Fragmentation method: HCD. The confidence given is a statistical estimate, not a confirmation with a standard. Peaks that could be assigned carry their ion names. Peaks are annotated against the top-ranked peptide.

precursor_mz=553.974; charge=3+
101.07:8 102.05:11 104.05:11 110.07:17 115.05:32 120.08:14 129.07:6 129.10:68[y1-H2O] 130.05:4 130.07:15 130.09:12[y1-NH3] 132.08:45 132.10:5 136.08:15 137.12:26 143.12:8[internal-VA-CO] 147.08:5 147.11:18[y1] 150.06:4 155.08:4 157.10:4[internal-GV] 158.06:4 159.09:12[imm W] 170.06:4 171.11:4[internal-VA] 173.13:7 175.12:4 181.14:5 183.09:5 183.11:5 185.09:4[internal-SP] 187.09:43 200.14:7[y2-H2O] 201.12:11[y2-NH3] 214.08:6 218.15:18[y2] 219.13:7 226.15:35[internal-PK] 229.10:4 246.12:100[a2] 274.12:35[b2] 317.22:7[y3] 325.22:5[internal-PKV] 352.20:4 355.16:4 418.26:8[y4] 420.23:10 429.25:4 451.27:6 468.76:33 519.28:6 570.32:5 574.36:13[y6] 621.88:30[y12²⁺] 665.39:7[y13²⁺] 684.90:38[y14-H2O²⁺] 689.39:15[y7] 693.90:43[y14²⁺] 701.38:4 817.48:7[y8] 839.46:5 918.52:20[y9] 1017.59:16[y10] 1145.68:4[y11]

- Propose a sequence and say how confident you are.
  SWGSPKVTKDGVTVAK (99%)

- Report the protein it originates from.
  60 kDa heat shock protein, mitochondrial (HSPD1, P10809), residues 67 to 82.

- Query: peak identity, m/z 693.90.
  m/z: 693.90 | Ion: y14²⁺ | Description: the last 14 residues (GSPKVTKDGVTVAK), charge 2+